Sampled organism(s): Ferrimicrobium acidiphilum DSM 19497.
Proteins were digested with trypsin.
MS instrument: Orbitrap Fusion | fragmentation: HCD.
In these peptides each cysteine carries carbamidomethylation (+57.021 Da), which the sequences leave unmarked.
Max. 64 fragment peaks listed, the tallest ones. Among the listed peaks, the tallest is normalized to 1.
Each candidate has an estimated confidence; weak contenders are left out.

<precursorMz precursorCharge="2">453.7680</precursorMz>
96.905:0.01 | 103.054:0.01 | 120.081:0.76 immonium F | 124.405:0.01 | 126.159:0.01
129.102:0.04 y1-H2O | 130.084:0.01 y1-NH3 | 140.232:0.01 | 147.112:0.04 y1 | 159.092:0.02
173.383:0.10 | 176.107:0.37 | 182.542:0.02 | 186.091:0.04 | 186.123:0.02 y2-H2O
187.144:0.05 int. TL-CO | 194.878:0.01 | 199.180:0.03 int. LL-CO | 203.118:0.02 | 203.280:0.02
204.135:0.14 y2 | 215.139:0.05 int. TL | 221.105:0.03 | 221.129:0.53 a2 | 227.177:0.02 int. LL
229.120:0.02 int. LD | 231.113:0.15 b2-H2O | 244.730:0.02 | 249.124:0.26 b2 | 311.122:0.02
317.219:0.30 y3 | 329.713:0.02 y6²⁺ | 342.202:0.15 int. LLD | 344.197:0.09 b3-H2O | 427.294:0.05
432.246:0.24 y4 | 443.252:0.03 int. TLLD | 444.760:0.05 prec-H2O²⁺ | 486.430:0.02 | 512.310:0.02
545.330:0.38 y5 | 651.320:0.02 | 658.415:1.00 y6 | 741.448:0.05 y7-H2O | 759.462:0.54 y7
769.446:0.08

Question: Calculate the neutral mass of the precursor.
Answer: It is 905.521 Da, since (m/z − 1.00728) × 2 gives that value.

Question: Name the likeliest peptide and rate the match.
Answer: FTLLDLGK (confidence 99%)